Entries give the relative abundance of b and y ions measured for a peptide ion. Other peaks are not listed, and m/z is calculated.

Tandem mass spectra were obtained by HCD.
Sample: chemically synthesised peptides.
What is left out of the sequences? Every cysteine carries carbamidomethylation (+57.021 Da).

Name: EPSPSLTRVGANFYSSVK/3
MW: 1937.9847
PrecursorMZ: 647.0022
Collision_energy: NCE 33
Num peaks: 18
147.113 280 y1
227.103 40 b2
246.181 150 y2
333.213 100 y3
365.692 10 y6^2
420.245 210 y4
583.309 180 y5
614.328 90 y11^2
664.852 519 y12^2
721.394 420 y13^2
730.377 110 y6
764.910 999 y14^2
813.436 609 y15^2
844.420 80 y7
856.952 490 y16^2
915.457 60 y8
972.479 100 y9
1071.547 40 y10

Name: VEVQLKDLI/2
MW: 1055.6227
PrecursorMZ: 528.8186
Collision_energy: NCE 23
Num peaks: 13
132.102 999 y1
229.118 729 b2
245.186 430 y2
406.729 200 b7^2
414.763 160 y7^2
463.271 370 b8^2
601.392 200 y5
697.424 170 b6
729.451 350 y6
812.451 460 b7
828.519 719 y7
925.535 609 b8
957.562 140 y8

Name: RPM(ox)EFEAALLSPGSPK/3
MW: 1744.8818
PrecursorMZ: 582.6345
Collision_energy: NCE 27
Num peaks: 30
147.113 20 y1
243.140 90 y5^2
244.166 180 y2
254.161 20 b2
286.656 30 y6^2
331.198 40 y3
339.157 20 b5^2
343.198 20 y7^2
388.219 30 y4
399.740 30 y8^2
403.679 100 b6^2
439.197 280 b7^2
474.716 500 b8^2
485.272 599 y5
530.239 50 b4
531.258 300 b9^2
572.304 999 y6
587.800 60 b10^2
631.316 60 b11^2
677.308 60 b5
685.388 789 y7
798.472 270 y8
806.350 240 b6
869.509 100 y9
877.387 340 b7
940.546 50 y10
948.424 829 b8
1061.508 380 b9
1174.593 20 b10
1261.625 20 b11

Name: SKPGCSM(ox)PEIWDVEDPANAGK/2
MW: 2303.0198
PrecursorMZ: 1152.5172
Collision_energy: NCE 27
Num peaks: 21
204.134 40 y2
275.171 50 y3
389.214 60 y4
557.304 779 y6
617.271 20 b6
672.331 110 y7
764.307 80 b7
801.374 70 y8
900.442 110 y9
990.402 50 b9
1015.469 80 y10
1044.954 999 y19^2
1050.954 70 b19^2
1103.486 80 b10
1201.548 100 y11
1289.565 60 b11
1404.592 70 b12
1503.661 40 b13
1540.728 130 y14
1632.703 50 b14
1747.730 260 b15

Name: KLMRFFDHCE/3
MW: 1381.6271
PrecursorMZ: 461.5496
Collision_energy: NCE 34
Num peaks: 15
148.060 320 y1
242.186 20 b2
308.091 999 y2
445.150 210 y3
469.749 90 b7^2
505.711 20 y7^2
538.279 200 b8^2
560.177 80 y4
571.231 420 y8^2
627.773 899 y9^2
707.245 50 y5
854.314 50 y6
938.492 170 b7
1010.415 30 y7
1141.455 20 y8

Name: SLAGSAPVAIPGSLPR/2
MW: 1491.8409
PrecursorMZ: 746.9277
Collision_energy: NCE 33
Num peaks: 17
201.123 110 b2
272.160 50 b3
329.182 30 b4
416.214 20 b5
487.251 30 b6
503.806 50 y10^2
529.309 10 y5
539.324 10 y11^2
626.362 509 y6
739.446 80 y7
810.483 130 y8
909.552 50 y9
1006.604 999 y10
1077.641 110 y11
1164.674 40 y12
1221.684 70 b14
1292.732 30 y14

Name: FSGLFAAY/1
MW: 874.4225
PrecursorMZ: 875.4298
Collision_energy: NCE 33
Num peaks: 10
182.081 250 y1
235.108 262 b2
253.118 630 y2
292.129 928 b3
324.155 71 y3
405.213 999 b4
471.224 131 y4
552.282 226 b5
623.319 321 b6
694.356 131 b7

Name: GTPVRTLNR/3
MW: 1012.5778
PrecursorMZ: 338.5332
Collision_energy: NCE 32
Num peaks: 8
159.076 160 b2
175.119 280 y1
289.162 80 y2
330.201 130 y5^2
379.735 779 y6^2
402.246 60 y3
428.262 999 y7^2
503.294 230 y4

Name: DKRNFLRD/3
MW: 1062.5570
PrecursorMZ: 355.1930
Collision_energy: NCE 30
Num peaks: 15
134.045 50 y1
200.619 40 b3^2
244.129 10 b2
257.640 30 b4^2
275.653 60 y4^2
290.146 500 y2
331.174 10 b5^2
387.716 20 b6^2
400.230 150 b3
403.230 939 y3
410.725 999 y6^2
474.772 390 y7^2
514.273 80 b4
550.298 320 y4
664.341 130 y5

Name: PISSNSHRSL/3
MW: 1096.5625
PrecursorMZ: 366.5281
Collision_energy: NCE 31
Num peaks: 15
110.071 829 H immonium
132.102 120 y1
211.144 230 b2
256.651 230 y4^2
298.176 120 b3
300.167 190 y5^2
357.188 200 y6^2
375.235 699 y3
400.704 260 y7^2
444.220 529 y8^2
512.294 949 y4
599.326 999 y5
713.369 599 y6
800.401 719 y7
887.433 989 y8

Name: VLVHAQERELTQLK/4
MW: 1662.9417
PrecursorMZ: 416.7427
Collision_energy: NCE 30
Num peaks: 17
147.113 240 y1
213.160 120 b2
260.197 90 y2
444.269 20 y7^2
451.581 999 y11^3
484.604 240 y12^3
489.303 30 y4
508.790 20 y8^2
522.298 150 y13^3
531.788 10 b9^2
572.820 90 y9^2
608.338 549 y10^2
676.868 500 y11^2
726.402 50 y12^2
731.430 20 y6
1144.632 20 y9
1215.669 20 y10

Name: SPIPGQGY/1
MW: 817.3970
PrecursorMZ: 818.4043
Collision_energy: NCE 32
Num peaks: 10
182.081 30 y1
185.092 40 b2
298.176 40 b3
367.161 60 y3
395.229 30 b4
424.183 30 y4
452.250 20 b5
521.235 999 y5
580.309 20 b6
634.320 40 y6